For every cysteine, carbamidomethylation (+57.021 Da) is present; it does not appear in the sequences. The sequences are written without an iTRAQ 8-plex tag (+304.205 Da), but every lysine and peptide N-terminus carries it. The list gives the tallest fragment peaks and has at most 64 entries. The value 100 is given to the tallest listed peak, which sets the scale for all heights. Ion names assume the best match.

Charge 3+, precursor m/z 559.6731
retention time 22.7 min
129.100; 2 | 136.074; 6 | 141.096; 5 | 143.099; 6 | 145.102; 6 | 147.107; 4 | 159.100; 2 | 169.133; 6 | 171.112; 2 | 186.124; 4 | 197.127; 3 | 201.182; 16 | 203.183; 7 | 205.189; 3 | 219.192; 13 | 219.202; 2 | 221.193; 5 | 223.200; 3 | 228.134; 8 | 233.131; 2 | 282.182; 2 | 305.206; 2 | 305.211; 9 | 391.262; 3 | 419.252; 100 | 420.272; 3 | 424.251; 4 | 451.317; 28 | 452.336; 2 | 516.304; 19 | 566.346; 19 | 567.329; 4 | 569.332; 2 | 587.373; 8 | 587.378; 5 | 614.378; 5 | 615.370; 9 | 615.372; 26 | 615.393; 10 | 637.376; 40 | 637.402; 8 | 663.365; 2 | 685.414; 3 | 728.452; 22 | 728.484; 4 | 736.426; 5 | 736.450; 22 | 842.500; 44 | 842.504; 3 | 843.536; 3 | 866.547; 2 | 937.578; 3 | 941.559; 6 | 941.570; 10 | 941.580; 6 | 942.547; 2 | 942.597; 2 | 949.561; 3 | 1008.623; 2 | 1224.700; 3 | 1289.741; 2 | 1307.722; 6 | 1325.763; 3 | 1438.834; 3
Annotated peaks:
451.317  y1 +K
566.346  y2 +D
637.376  y3 +A
736.450  y4 +V
949.561  y6 +NV
419.252  b1 +N
516.304  b2 +P
615.372  b3 +V
728.452  b4 +L
842.504  b5 +N
941.570  b6 +V
391.262  a1
587.378  a3
169.133  int PV-28
171.112  int VA
197.127  int PV
228.134  int LN
305.211  intact tag
Proposed peptide: NPVLNVVADK, probability 0.99
Chemical formula: C61[13C]14H129N19[15N]2O21
Error: -6.4 ppm
Backbone bonds with an ion: 9 of 9
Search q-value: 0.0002
Probable second peptide in the scan: KEAAESTLLAYK, 4+, precursor 559.83. Ions: y2 614.378, y3 685.414, b2 866.547, b4 1008.623, b6 1224.700, b8 1438.834

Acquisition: Taxonomy: Arachis hypogaea. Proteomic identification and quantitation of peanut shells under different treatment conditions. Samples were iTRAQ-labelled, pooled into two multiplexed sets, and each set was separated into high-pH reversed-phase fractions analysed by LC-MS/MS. Conditions of this sample: run type: fraction series; material: shell; extract: high-pH reversed-phase peptide fraction; itraq channels: mixed treatment conditions. The proteins had been digested by trypsin. Instrument for these spectra: TripleTOF 5600.